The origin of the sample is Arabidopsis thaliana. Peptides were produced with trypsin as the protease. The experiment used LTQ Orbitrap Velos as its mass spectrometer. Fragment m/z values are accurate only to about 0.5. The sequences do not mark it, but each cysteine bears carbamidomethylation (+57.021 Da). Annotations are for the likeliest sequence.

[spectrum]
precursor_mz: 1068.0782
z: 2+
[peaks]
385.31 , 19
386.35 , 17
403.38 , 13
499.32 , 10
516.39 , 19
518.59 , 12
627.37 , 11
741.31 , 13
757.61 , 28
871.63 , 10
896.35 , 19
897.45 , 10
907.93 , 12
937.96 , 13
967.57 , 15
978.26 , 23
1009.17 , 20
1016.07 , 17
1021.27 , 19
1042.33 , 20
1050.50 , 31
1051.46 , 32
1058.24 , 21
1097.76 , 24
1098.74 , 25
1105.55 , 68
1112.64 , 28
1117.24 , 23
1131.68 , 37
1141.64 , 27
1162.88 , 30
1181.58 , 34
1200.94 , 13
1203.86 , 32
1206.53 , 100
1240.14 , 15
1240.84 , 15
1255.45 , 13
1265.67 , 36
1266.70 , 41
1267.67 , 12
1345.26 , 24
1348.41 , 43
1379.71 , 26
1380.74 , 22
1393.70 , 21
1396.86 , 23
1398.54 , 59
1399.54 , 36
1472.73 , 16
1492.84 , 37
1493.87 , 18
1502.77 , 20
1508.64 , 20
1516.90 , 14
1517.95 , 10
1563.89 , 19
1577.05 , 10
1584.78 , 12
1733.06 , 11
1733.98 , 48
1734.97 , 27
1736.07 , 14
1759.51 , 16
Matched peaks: 385.31 (y3-H2O), 403.38 (y3), 499.32 (y4-NH3), 516.39 (y4), 627.37 (y5-NH3), 757.61 (y6), 896.35 (b7), 897.45 (b7 isotope), 967.57 (b8), 1097.76 (y9), 1265.67 (b11), 1733.06 (b15)
Proposed sequence: [Formyl]-YQSTLQFAANLLLQIQQK
P(correct): 30%
Close rivals: none in contention